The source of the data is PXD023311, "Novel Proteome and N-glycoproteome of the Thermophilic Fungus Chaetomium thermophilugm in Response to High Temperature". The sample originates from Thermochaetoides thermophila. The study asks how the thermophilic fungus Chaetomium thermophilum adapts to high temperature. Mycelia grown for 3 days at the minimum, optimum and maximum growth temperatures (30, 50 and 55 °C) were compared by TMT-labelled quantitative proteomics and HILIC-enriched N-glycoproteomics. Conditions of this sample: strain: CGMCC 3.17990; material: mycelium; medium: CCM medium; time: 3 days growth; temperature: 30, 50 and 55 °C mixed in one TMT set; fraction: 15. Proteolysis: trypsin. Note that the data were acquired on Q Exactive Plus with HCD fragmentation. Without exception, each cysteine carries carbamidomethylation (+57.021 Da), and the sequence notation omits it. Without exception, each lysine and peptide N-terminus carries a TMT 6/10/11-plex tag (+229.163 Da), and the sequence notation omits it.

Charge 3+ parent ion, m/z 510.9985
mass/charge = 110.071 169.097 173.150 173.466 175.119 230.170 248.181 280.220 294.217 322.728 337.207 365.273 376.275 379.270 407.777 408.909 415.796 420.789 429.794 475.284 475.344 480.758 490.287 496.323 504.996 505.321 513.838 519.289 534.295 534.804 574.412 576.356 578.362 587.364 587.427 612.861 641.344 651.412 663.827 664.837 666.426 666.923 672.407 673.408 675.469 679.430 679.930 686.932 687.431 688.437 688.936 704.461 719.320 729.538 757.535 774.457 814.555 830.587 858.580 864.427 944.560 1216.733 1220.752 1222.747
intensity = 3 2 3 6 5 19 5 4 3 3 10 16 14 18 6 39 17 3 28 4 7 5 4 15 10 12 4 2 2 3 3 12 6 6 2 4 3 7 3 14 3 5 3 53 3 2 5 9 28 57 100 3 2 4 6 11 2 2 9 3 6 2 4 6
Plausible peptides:
1) KGLTPAEK, near certain, 99%
Mods: only the fixed ones
Calculated mass: 1529.9750 Da
Mass error: -0.8 ppm
Bonds covered: 7 of 7
Species: Chaetomium thermophilum
Neutral mass: 1529.974 Da
Residues the ladder does not order: none
Matched peaks: 376.275 -> y1, 505.321 -> y2, 576.356 -> y3, 673.408 -> y4, 337.207 -> y4 2+, 774.457 -> y5, 944.560 -> y7, 587.427 -> b1, 294.217 -> b1 2+, 322.728 -> b2 2+, 757.535 -> b3, 379.270 -> b3 2+, 858.580 -> b4, 429.794 -> b4 2+, 513.838 -> b6 2+, 578.362 -> b7 2+, 420.789 -> b4-H2O 2+, 729.538 -> a3, 830.587 -> a4, 504.996 -> parent-H2O 3+, 230.170 -> whole tag